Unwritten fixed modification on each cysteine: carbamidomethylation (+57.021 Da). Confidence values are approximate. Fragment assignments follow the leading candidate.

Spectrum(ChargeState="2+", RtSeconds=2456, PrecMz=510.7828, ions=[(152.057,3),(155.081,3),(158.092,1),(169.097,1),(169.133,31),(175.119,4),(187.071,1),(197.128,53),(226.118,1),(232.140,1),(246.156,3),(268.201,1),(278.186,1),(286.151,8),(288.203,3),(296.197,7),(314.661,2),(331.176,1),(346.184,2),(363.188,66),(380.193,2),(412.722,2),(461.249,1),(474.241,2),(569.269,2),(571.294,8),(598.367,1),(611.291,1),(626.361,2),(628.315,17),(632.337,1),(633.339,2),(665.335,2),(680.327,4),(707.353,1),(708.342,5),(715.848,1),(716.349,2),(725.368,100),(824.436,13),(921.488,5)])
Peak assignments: internal-PG 155.081, y1-NH3 158.092, a2 169.133, y1 175.119, b2 197.128, internal-PQ 226.118, y2 232.140, a3 268.201, b3-H2O 278.186, y5²⁺ 286.151, b3 296.197, y6²⁺ 314.661, y3 346.184, y7²⁺ 363.188, internal-PGPQ 380.193, y8²⁺ 412.722, y9²⁺ 461.249, y4 474.241, y5 571.294, y6-NH3 611.291, y6 628.315, y7-NH3 708.342, y7 725.368, y8 824.436, y9 921.488
Putative peptide: VPVPGPQNGR
Certainty: very high, 99%
Chemical formula: C44H73N15O13
Calculated mass: 1019.5512 Da
Precursor error: -0.2 ppm
Backbone bonds with an ion: 9 of 9
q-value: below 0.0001
Species: Ruegeria pomeroyi
Order not shown by the fragments: none

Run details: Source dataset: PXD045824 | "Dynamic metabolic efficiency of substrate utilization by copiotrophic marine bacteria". Species listed for the study: Alteromonas macleodii and Ruegeria pomeroyi DSS-3. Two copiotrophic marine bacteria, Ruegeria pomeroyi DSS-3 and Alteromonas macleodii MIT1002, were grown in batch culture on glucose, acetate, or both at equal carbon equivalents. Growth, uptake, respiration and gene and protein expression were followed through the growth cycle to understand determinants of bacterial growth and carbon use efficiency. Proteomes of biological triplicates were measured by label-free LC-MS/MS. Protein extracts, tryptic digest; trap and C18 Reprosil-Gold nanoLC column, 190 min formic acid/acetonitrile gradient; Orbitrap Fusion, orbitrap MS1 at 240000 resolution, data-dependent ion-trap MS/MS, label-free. Experimental condition: strain: DSS-3; material: cells; medium: glucose + acetate. Digest: trypsin. The mass spectrometer used for acquisition was Orbitrap Fusion.